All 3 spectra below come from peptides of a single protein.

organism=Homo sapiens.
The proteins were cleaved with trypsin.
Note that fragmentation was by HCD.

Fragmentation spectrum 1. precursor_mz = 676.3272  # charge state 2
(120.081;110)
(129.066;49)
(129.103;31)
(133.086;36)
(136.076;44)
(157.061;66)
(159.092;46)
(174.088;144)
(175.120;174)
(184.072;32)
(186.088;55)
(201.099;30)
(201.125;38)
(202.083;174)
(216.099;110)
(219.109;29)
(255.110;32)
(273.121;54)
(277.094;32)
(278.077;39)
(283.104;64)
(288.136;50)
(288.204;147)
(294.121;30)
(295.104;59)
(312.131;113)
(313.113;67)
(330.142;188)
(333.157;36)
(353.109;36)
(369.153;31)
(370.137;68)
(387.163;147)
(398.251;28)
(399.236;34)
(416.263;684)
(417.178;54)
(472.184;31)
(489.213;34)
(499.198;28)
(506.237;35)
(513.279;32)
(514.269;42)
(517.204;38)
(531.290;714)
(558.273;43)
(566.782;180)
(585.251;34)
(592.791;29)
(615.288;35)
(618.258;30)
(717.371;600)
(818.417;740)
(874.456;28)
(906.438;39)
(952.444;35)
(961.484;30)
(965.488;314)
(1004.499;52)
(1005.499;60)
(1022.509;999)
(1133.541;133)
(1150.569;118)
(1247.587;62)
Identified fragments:
175.120 y1 +R
288.204 y2 +L
416.263 y3 +Q
531.290 y4 +N(deam)
717.371 y5 +W
818.417 y6 +T
965.488 y7 +F
1022.509 y8 +G
1150.569 y9 +Q
202.083 b2 +NS
330.142 b3 +Q
387.163 b4 +G
398.251 y3-18
399.236 y3-17
513.279 y4-18
514.269 y4-17
1004.499 y8-18
1133.541 y9-17
566.782 y9-18^2
184.072 b2-18
312.131 b3-18
313.113 b3-17
369.153 b4-18
370.137 b4-17
517.204 b5-17
618.258 b6-17
174.088 a2
186.088 internal QG
216.099 internal SQ
255.110 internal SQG-18
273.121 internal SQG
288.136 internal TW
333.157 internal QGF
120.081 immonium F
159.092 immonium W
1005.499 y8-18 iso1
Candidate sequences: {"NSQGFTWN(deam)QLR": 0.98}

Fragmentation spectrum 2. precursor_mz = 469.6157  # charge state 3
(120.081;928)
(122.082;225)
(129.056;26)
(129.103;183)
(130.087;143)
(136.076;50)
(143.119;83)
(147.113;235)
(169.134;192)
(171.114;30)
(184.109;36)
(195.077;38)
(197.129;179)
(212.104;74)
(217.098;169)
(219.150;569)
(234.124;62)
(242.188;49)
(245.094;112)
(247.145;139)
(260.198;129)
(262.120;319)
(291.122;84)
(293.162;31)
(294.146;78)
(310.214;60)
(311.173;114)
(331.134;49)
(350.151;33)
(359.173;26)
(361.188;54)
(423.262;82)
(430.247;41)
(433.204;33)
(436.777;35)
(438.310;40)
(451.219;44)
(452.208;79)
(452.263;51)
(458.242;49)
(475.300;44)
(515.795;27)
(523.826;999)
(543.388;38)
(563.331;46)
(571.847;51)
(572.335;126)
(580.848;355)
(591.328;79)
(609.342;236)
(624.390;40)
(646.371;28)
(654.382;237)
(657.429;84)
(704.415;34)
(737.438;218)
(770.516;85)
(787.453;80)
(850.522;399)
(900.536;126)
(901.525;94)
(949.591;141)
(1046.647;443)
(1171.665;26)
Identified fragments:
147.113 y1 +K
260.198 y2 +I
423.262 y3 +Y
609.342 y4 +W
737.438 y5 +K
850.522 y6 +I
949.591 y7 +V
475.300 y7^2
1046.647 y8 +P
523.826 y8^2
580.848 y9^2 +N
654.382 y10^2 +F
247.145 b2 +VF
361.188 b3 +N
458.242 b4 +P
129.103 y1-18
130.087 y1-17
242.188 y2-18
591.328 y4-18
572.335 y9-17^2
219.150 a2
430.247 a4
169.134 internal PV-28
184.109 internal NP-28
197.129 internal PV
212.104 internal NP
234.124 internal FN-28
262.120 internal FN
310.214 internal PVI
311.173 internal NPV
350.151 internal WY
359.173 internal FNP
438.310 internal PVIK
624.390 internal PVIKW
787.453 internal PVIKWY
120.081 immonium F
136.076 immonium Y
Candidate sequences: {"VFNPVIKWYIK": 0.99}

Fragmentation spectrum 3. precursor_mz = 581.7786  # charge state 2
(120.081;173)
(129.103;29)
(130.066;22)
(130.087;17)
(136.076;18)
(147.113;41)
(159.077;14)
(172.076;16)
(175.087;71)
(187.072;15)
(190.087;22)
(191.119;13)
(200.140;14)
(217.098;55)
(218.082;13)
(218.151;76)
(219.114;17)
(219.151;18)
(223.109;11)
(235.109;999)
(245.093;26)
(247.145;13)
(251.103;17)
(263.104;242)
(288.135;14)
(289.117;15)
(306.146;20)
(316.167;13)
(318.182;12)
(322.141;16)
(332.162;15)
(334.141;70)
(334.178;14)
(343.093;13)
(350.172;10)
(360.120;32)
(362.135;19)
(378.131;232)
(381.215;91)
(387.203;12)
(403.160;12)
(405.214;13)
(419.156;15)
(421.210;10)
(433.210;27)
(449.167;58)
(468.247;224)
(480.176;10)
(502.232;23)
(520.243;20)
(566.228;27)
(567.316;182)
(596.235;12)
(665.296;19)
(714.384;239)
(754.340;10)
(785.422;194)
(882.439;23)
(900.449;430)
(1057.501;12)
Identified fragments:
147.113 y1 +K
218.151 y2 +A
381.215 y3 +Y
468.247 y4 +S
567.316 y5 +V
714.384 y6 +F
785.422 y7 +A
900.449 y8 +D
263.104 b2 +DF
378.131 b3 +D
449.167 b4 +A
596.235 b5 +F
129.103 y1-18
130.087 y1-17
200.140 y2-18
882.439 y8-18
245.093 b2-18
360.120 b3-18
235.109 a2
159.077 internal DA-28
187.072 internal DA
191.119 internal AF-28
219.114 internal AF
219.151 internal FV-28
223.109 internal SY-28
247.145 internal FV
251.103 internal SY
316.167 internal FVS-18
318.182 internal AFV
322.141 internal SYA
332.162 internal VSY-18
334.141 internal FDA
334.178 internal FVS
350.172 internal VSY
405.214 internal AFVS
421.210 internal VSYA
433.210 internal DAFV
120.081 immonium F
136.076 immonium Y
Candidate sequences: {"DFDAFVSYAK": 0.99}

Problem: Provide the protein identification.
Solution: Interleukin-18 receptor accessory protein (IL18RAP, O95256).

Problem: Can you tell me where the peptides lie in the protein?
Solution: VFNPVIKWYIK (282-292), DFDAFVSYAK (407-416), NSQGFTWNQLR (563-573).

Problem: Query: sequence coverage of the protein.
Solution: 32 out of 599 residues (5%).